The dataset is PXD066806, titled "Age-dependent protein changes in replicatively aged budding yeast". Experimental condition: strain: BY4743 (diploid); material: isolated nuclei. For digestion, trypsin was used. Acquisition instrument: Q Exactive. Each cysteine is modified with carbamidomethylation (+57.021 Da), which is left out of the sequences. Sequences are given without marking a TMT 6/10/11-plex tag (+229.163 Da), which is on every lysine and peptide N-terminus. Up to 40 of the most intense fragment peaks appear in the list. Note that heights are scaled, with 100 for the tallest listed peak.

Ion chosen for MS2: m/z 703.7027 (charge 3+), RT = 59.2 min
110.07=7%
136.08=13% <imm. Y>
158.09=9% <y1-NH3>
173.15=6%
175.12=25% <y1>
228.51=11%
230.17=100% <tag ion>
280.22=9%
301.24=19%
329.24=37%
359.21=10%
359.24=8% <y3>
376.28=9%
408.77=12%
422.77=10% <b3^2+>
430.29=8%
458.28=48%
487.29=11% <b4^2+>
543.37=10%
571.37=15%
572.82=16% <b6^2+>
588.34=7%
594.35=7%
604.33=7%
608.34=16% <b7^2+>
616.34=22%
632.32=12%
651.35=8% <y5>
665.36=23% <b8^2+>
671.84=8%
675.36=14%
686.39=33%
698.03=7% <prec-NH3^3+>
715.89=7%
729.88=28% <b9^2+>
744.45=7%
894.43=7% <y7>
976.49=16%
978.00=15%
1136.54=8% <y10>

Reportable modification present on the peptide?
None to report.

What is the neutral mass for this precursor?
(m/z − 1.00728) × 3 = 2108.086 Da.

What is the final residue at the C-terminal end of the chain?
It is arginine (R).

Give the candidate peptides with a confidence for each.
KQEEGNANEYEALR (very high)

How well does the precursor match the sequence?
The m/z calculates to 703.7041, so the error is -2.0 ppm.

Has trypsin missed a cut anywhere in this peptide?
It contains 1, located after K1.

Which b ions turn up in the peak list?
b3, b4, b6, b7, b8 and b9.

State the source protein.
Methyltransferase OMS1, mitochondrial (OMS1, Q06668), residues 140 to 153.